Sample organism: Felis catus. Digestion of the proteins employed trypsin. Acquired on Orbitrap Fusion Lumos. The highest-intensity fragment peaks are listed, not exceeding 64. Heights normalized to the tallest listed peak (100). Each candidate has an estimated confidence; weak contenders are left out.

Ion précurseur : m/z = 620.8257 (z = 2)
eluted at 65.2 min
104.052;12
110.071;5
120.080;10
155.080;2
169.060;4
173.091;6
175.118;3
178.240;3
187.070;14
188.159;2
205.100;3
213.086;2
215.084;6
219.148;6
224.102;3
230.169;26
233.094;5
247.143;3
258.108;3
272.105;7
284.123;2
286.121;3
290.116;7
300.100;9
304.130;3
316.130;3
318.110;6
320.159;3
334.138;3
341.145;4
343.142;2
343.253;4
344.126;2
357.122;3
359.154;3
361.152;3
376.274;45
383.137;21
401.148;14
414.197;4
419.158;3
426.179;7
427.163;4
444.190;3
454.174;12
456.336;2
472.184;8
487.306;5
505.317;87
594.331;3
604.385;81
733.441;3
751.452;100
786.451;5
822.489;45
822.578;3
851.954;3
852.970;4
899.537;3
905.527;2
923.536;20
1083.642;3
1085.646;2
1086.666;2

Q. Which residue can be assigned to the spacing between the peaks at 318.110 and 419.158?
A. Gap of 101.048 observed, consistent with residue mass 101.048 for threonine (T).

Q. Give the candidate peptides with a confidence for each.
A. EGMTAFVEK(tmt)
Estimated probability: 99%

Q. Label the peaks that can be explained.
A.
ion	m/z
immonium M	104.052
immonium F	120.080
int. TA-18	155.080
b2-18	169.060
int. TA	173.091
b2	187.070
int. MT-28	205.100
int. MT-18	215.084
int. FV-28	219.148
tag ion	230.169
int. MT	233.094
int. FV	247.143
int. MTA-18	286.121
a3	290.116
b3-18	300.100
int. MTA	304.130
b3	318.110
int. TAF	320.159
int. GMTA	361.152
y1	376.274
b4-18	401.148
b4	419.158
b5-18	472.184
y2-18	487.306
y2	505.317
y3	604.385
y4-18	733.441
y4	751.452
y5	822.489
y6-18	905.527
y6	923.536

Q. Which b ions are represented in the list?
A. b2, b3 and b4.